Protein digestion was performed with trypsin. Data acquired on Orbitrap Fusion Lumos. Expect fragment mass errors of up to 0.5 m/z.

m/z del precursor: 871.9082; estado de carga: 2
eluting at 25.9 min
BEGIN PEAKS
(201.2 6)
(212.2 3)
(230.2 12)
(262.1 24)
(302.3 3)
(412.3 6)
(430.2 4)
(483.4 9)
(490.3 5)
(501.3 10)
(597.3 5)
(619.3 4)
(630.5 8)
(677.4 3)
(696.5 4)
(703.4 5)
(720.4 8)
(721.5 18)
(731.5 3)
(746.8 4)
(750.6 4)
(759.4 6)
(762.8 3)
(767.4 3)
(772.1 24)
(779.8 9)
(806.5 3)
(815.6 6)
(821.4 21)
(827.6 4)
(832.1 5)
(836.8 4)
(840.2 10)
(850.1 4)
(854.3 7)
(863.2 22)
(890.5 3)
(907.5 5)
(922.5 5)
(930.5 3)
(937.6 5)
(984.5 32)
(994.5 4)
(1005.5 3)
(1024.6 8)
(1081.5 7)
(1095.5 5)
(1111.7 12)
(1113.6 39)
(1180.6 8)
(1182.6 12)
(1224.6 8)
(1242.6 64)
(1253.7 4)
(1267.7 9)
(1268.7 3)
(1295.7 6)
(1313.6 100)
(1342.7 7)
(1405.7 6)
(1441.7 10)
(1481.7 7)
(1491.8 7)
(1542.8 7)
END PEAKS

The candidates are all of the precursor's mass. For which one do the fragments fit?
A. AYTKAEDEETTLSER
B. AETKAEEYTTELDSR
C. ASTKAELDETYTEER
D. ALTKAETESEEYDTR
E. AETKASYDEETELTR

Answer: B
A count of matched b and y ions gives 3 for A, 23 for B, 2 for C, 2 for D and 13 for E.

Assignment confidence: 99%
Marked peaks:
- 1313.6: y11
- 1242.6: y10
- 1113.6: y9
- 984.5: y8
- 772.1: y13(2+)
- 262.1: y2
- 863.2: parent-H2O(2+)
- 821.4: y7
- 721.5: y12(2+)
- 1441.7: y12
- 501.3: b5
- 483.4: b5-H2O
- 1224.6: y10-H2O
- 630.5: b6
- 720.4: y6
- 1542.8: y13
- 1481.7: b13
- 1295.7: y11-H2O
- 412.3: b4-H2O
- 759.4: b7
- 201.2: b2
- 1095.5: y9-H2O
- 490.3: y4
- 703.4: y6-NH3
- 922.5: b8
- 430.2: b4
- 619.3: y5
- 1253.7: b11
- 1005.5: b9-H2O
- 302.3: b3
- 731.5: a7